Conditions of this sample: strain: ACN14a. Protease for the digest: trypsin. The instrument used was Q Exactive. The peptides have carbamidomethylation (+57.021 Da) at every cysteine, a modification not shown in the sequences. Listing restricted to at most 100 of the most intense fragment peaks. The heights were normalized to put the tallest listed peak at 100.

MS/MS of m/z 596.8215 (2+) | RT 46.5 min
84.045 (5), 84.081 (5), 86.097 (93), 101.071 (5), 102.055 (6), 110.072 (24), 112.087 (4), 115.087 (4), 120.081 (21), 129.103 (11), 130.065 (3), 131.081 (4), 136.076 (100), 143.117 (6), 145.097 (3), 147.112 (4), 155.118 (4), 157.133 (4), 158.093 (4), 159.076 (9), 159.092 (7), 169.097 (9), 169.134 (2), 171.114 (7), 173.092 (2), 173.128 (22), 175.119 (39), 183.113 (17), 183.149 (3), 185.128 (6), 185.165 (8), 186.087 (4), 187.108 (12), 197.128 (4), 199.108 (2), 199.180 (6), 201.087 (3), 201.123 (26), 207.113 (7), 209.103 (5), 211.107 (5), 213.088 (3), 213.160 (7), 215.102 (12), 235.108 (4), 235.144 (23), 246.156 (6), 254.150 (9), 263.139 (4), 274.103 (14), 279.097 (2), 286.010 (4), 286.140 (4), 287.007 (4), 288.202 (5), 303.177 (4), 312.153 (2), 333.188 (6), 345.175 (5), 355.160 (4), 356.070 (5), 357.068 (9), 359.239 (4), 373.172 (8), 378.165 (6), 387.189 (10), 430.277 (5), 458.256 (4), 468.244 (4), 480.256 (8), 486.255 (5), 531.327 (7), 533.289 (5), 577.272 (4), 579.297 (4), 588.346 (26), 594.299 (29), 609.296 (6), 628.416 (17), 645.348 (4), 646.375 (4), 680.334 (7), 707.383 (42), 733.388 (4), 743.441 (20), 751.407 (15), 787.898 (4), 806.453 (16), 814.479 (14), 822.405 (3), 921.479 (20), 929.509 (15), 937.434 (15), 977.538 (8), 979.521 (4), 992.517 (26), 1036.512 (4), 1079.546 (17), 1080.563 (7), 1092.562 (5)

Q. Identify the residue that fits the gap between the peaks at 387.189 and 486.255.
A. gap=99.066; residue=valine (V); residue mass=99.068

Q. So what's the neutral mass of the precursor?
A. 1191.628 Da [(m/z − 1.00728) × 2].

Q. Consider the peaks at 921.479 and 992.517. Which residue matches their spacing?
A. A difference of 71.038 is observed; it matches alanine (A), residue mass 71.037.

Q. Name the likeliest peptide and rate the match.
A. LSADVINFSAR
Conf.: near certain, 99%

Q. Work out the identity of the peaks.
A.
L/I immonium: 86.097
R-NH3 immonium: 112.087
F immonium: 120.081
internal-SA-CO: 131.081
y_1-NH3: 158.093
internal-SA: 159.076
a_2: 173.128
y_1: 175.119
b_2-H2O: 183.113
internal-VI-CO: 185.165
internal-DV-CO: 187.108
b_2: 201.123
internal-FS-CO: 207.113
internal-VI: 213.160
internal-DV: 215.102
internal-FS: 235.108
y_2: 246.156
b_3-H2O: 254.150
internal-SAD: 274.103
internal-ADV: 286.140
y_3: 333.188
internal-SADV: 373.172
b_4: 387.189
b_5-H2O: 468.244
y_4: 480.256
b_5: 486.255
y_5-NH3: 577.272
y_5: 594.299
y_6: 707.383
y_7: 806.453
y_8: 921.479
y_9: 992.517
y_10: 1079.546

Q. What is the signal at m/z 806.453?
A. You are looking at y_7 at m/z 806.453, which corresponds to the last 7 residues (VINFSAR), charge 1+.

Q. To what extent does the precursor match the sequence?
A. From the calculated m/z, 596.8197, an error of +3.1 ppm follows.

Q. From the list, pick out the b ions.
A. b2, b4 and b5.

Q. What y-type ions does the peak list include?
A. y1, y2, y3, y4, y5, y6, y7, y8, y9 and y10.